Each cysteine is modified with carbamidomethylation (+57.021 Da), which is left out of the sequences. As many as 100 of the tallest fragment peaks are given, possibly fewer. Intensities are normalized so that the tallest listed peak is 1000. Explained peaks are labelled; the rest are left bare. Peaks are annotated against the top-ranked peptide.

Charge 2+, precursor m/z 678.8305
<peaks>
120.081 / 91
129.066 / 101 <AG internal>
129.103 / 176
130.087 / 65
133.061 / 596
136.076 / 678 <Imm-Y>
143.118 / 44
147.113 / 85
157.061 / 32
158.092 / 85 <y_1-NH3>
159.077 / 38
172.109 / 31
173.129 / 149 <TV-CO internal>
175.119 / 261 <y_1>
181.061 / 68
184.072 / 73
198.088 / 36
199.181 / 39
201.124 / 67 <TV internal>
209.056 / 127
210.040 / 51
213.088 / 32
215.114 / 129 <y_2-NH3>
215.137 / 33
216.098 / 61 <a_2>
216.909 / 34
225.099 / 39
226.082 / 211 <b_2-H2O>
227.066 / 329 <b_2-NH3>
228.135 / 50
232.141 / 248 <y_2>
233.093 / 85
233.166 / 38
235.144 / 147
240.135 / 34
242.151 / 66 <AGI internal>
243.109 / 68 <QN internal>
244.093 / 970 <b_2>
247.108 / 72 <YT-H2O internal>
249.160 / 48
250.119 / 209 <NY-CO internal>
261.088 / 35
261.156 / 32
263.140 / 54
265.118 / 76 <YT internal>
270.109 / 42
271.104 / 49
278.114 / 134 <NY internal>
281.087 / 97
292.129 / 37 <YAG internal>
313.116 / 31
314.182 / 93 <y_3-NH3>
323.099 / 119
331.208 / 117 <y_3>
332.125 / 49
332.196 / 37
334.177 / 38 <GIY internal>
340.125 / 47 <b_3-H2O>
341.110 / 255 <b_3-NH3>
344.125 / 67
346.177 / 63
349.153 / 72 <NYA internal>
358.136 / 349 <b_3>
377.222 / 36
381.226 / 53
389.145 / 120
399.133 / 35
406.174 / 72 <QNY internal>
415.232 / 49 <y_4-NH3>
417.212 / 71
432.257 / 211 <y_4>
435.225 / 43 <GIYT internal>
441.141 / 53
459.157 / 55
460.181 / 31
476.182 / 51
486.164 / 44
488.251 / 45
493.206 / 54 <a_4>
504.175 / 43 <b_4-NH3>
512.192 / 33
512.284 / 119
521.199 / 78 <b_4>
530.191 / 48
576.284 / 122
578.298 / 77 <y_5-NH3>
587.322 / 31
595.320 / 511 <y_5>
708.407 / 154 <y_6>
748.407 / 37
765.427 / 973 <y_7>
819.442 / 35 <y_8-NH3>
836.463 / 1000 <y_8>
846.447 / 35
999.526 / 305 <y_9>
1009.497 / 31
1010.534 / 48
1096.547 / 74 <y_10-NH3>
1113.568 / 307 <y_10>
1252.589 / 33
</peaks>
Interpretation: DQNYAGIYTVGR [99%]
Modifications: none; Elemental formula: C59H89N17O20; Theoretical neutral mass: 1355.6470 Da; Precursor mass error: -0.4 ppm; Share of listed intensity explained: 70%; Backbone bonds with an ion: 10 of 11; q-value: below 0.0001; Neutral mass: 1355.646 Da

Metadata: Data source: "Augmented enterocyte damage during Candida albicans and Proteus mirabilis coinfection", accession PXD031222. Species listed for the study: Candida albicans and Proteus mirabilis HI4320. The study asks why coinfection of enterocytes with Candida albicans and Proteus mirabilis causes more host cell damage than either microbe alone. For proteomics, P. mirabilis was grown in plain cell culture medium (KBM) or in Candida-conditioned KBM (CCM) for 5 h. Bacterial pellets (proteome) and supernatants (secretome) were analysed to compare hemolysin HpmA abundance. The sample: strain: HI4320; medium: KBM cell culture medium; treatment: none (unconditioned medium); time: 5 h. Cleavage enzyme: trypsin. These spectra were measured on Q Exactive HF.